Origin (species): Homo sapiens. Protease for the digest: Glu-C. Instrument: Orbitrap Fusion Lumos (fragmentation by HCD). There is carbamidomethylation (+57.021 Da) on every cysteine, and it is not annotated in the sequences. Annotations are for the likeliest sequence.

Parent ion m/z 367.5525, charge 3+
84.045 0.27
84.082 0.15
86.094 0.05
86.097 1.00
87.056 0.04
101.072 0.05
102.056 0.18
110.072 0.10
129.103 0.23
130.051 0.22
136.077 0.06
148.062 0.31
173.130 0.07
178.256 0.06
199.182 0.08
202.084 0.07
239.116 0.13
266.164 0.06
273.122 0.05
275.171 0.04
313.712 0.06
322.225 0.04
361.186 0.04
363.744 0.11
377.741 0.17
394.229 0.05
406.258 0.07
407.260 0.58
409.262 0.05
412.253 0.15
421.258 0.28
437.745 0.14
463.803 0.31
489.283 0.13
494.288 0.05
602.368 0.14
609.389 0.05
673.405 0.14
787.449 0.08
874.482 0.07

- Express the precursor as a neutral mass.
  First m/z − 1.00728, then × 3: 1099.636 Da.

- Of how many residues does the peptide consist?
  It contains 10 residues.

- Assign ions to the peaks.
  immonium E-18 at 84.045, immonium K-17 at 84.082, immonium L/I at 86.097, immonium N at 87.056, immonium E at 102.056, y1-18 at 130.051, y1 at 148.062, a2 at 199.182, SN internal at 202.084, SNA internal at 273.122, y3 at 361.186, y7(2+) at 394.229, y8(2+) at 437.745, y4 at 489.283, y9(2+) at 494.288, y5 at 602.368, y6 at 673.405, y7 at 787.449, y8 at 874.482

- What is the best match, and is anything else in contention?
  ILSNALKRGE
Match confidence: 99%

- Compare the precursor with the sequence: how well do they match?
  Referenced to the computed m/z of 367.5523, the error is +0.6 ppm.

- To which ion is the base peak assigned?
  The ion observed at m/z 86.097 is immonium L/I. It represents the immonium ion of leucine or isoleucine.